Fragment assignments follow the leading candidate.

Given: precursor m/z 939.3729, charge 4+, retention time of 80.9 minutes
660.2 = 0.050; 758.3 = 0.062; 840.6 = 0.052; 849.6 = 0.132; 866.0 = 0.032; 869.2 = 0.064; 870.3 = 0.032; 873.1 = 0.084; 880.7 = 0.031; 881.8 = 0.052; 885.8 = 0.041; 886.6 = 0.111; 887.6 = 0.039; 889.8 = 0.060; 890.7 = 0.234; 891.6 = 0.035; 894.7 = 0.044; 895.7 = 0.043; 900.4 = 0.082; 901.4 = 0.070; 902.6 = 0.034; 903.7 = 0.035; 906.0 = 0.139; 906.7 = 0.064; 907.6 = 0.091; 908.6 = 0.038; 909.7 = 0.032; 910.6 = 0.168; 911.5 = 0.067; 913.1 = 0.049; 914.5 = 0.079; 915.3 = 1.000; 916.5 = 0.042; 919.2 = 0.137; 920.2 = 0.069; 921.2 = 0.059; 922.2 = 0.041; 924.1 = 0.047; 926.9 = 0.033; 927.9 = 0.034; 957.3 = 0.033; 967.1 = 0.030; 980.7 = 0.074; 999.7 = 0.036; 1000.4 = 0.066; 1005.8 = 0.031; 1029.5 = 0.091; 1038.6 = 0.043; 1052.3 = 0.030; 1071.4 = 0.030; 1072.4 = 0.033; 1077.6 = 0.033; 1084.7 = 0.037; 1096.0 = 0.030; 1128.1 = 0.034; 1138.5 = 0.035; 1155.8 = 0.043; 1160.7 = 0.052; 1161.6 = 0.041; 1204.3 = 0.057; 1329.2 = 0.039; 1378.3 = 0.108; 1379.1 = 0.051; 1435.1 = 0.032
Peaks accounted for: 758.3 (y6), 1000.4 (y8 +LE), 1071.4 (y9 +A), 849.6 (y14 2+), 906.0 (y15 2+ +L), 873.1 (y21 3+), 1138.5 (b10), 1029.5 (b17 2+), 1378.3 (b23 2+), 919.2 (b23 3+), 660.2 (y6-H3PO4), 1329.2 (b23-H3PO4 2+), 886.6 (b23-H3PO4 3+), 915.3 (parent-H3PO4 4+)
Matches:
1. SLEETLHNVDLS(ph)S(ph)DDELPRDEEALEDS(ph)AEEK | long shot
2. S(ph)LEETLHNVDLS(ph)SDDELPRDEEALEDS(ph)AEEK | long shot
3. S(ph)LEETLHNVDLSS(ph)DDELPRDEEALEDS(ph)AEEK | long shot
4. SLEET(ph)LHNVDLS(ph)SDDELPRDEEALEDS(ph)AEEK | long shot
The peaks do not settle the modification site.
Measured neutral mass: 3753.462 Da

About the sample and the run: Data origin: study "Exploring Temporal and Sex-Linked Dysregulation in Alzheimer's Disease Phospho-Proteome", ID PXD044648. The sample was sourced from Mus musculus. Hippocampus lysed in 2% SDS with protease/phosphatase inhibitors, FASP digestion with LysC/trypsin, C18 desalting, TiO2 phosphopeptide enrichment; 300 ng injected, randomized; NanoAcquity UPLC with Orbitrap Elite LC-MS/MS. Conditions of this sample: material: hippocampus; time: 9 months of age; extract: TiO2-enriched phosphopeptides. Digestion enzyme: trypsin. Tandem mass spectra were obtained on LTQ Orbitrap Elite by means of CID fragmentation. Expect fragment mass errors of up to 0.5 m/z.